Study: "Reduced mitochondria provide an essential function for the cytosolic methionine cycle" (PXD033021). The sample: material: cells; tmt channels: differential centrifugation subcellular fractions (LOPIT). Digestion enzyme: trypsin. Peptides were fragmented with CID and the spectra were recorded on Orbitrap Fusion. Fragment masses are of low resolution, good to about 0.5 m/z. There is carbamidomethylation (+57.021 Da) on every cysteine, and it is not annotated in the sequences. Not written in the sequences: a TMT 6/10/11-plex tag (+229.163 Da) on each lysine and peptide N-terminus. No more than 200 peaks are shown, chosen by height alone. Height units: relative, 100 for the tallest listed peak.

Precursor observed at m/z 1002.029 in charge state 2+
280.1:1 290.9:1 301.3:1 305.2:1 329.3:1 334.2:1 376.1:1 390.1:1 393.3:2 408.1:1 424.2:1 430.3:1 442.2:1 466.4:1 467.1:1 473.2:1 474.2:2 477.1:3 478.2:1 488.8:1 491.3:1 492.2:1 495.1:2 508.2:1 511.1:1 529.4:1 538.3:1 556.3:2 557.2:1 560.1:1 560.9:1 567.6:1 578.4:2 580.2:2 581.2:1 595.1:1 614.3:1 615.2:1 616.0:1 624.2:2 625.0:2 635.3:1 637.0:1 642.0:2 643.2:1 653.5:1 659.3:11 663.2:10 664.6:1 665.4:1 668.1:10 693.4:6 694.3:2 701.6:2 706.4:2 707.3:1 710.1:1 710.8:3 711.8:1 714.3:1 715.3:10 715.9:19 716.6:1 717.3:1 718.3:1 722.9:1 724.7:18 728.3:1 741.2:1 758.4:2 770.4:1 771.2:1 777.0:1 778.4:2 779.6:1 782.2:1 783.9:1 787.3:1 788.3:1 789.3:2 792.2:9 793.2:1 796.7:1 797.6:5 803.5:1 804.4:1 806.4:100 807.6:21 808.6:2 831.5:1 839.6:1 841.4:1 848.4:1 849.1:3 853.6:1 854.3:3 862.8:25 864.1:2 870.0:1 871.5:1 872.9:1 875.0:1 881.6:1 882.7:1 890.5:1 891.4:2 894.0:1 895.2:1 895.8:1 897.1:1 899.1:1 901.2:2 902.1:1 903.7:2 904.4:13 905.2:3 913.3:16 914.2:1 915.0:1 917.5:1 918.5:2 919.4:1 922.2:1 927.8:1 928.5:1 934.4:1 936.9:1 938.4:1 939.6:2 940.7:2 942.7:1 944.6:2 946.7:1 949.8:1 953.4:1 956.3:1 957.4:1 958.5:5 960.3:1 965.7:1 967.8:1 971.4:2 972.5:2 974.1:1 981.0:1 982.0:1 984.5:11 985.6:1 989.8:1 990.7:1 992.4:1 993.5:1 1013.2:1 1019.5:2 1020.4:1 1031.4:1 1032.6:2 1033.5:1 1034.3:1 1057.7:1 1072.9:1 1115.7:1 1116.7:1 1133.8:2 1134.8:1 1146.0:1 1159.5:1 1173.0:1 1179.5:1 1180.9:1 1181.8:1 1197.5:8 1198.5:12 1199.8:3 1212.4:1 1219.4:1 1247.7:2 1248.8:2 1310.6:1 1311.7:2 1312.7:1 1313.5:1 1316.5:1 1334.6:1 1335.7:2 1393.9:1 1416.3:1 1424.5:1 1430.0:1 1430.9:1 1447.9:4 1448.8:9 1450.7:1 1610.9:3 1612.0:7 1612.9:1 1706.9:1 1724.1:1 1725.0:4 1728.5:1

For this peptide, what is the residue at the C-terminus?
Cysteine, written C.

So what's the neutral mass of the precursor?
It comes to 2002.043 Da, via (m/z − 1.00728) × 2.

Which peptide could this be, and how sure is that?
VHNLLPETNSLYITC
Confidence: very high

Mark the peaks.
y(4) at 556.3, y(4) M+1 at 557.2, b(3) at 580.2, b(3) M+1 at 581.2, b(10)^2 at 668.1, b(4) at 693.4, b(4) M+1 at 694.3, b(11)^2 at 724.7, b(5) at 806.4, b(13)^2 at 862.8, b(6) at 903.7, b(14)^2 at 913.3, y(10) at 1197.5, b(11) at 1447.9, b(12) at 1610.9